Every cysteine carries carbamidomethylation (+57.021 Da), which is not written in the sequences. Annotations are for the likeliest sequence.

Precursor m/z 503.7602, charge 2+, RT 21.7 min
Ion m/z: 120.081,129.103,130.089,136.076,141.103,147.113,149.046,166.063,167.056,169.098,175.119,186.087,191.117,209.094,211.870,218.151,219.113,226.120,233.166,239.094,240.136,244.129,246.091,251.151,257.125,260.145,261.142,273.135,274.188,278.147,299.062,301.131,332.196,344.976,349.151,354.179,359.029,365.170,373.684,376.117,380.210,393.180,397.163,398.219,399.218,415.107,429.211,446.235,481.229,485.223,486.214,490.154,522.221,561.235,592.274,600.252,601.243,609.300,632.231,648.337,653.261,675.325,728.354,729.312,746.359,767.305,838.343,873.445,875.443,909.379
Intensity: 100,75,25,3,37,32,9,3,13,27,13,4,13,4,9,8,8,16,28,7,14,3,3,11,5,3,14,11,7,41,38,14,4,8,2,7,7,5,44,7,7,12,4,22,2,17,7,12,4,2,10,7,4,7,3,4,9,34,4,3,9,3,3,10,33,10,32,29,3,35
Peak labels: {"y1 +K": 147.11, "y3 +AN": 332.20, "y4 +N": 446.24, "y5 +Y": 609.30, "b3 +FLH": 398.22, "b5 +YN": 675.33, "b6 +A": 746.36, "b6++": 373.68, "y1-H2O": 129.10, "y2-NH3": 244.13, "y4-NH3": 429.21, "y5-NH3": 592.27, "b3-H2O": 380.21, "b6-H2O": 728.35, "b6-NH3++": 365.17, "a2": 233.17, "int. YNA": 349.15, "int. HYNA": 486.21, "immonium F": 120.08, "immonium Y": 136.08}
Interpretation: FLHYNANK
Match probability: 99%
Modifications: none
Formula: C47H67N13O12
Matched intensity: 42%
Bond coverage: 5 of 7
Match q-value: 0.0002
Protein: Ribonucleoside-diphosphate reductase subunit beta (nrdF, Q577C9)
Neutral mass: 1005.506 Da
Order not fixed by the main ion series: F1-H3

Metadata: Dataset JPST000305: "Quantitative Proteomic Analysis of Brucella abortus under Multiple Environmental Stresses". Sample: Brucella abortus. Experimental condition: strain: 104-M; material: cells. The protease here was trypsin. What were the spectra measured on? Q Exactive.